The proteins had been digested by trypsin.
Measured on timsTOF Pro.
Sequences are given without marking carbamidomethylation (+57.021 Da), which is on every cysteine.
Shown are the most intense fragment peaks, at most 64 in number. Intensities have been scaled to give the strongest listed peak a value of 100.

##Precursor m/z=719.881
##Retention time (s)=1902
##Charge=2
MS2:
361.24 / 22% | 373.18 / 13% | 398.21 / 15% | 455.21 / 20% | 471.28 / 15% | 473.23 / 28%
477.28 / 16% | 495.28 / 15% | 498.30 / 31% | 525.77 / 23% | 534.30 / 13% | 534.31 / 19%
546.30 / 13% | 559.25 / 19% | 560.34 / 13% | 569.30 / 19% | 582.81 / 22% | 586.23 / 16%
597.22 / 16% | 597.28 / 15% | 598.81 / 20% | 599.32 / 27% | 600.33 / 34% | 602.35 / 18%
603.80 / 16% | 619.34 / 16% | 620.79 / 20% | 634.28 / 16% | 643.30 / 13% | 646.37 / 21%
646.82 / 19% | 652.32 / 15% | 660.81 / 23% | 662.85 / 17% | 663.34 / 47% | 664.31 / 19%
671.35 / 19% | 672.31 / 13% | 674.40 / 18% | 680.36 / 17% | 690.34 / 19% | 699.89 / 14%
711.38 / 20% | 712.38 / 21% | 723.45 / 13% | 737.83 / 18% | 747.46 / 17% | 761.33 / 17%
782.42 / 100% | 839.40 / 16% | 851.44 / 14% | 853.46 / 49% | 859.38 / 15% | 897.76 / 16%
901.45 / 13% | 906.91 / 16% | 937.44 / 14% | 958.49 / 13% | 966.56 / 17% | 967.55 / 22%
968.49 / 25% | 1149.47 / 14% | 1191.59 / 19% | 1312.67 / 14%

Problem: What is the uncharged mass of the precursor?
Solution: Multiplying (m/z − 1.00728) by 2 gives a neutral mass of 1437.747 Da.

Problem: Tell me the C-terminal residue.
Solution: K = lysine.

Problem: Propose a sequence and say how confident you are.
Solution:
- IEETLAHFHLTK (confidence 0.99)

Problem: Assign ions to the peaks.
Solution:
y3	361.24
int. FHL	398.21
b4-H2O	455.21
y4	498.30
y9(2+)	534.30
y10(2+)	598.81
b11(2+)	646.82
y11(2+)	663.34
y6	782.42
y7	853.46
b10	1191.59

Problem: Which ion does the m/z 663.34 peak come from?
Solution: The ion at m/z 663.34 is y11(2+), corresponding to the last 11 residues (EETLAHFHLTK), charge 2+.

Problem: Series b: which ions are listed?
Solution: b10 and b11.

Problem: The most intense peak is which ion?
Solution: At m/z 782.42 the ion is y6, which denotes the last 6 residues (HFHLTK), charge 1+.